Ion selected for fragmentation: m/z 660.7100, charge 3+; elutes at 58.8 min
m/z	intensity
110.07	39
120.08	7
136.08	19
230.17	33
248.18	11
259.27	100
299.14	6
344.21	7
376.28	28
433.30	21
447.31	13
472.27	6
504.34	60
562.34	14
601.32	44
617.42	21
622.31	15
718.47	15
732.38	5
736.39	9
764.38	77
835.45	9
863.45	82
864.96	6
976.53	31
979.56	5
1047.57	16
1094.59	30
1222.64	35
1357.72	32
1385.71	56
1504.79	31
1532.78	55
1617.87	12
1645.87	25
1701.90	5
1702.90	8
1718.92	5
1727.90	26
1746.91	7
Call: [TMT6plex]-NQEYVLASQTLGAK[TMT6plex]
Match confidence: secure, 99%
Formula: C82[13C]8H148N20[15N]2O27 | Backbone bonds with an ion: 12 of 13 | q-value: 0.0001 | From protein: Oligopeptide transport system permease protein OppC (oppC, P24139) | Residues: 194-207 | Organism: Bacillus subtilis | Measured neutral mass: 1979.108 Da
Peak assignments:
110.07	39	unknown
120.08	7	unknown
136.08	19	imm(Y)
230.17	33	tag ion
248.18	11	unknown
259.27	100	unknown
299.14	6	unknown
344.21	7	b1
376.28	28	y1
433.30	21	unknown
447.31	13	y2
472.27	6	b2
504.34	60	y3
562.34	14	unknown
601.32	44	b3
617.42	21	y4
622.31	15	unknown
718.47	15	y5
732.38	5	unknown
736.39	9	a4
764.38	77	b4
835.45	9	a5
863.45	82	b5
864.96	6	unknown
976.53	31	b6
979.56	5	unknown
1047.57	16	b7
1094.59	30	unknown
1222.64	35	unknown
1357.72	32	unknown
1385.71	56	unknown
1504.79	31	unknown
1532.78	55	unknown
1617.87	12	unknown
1645.87	25	unknown
1701.90	5	unknown
1702.90	8	unknown
1718.92	5	unknown
1727.90	26	unknown
1746.91	7	unknown

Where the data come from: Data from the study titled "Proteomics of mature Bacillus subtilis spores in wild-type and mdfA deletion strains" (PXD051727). The sample originates from Bacillus subtilis PY79. Conditions of this sample: strain: PY79; material: mature spores; extract: high pH reversed-phase peptide fraction; fraction: 4. Proteolysis: trypsin. Data acquired on Orbitrap Fusion.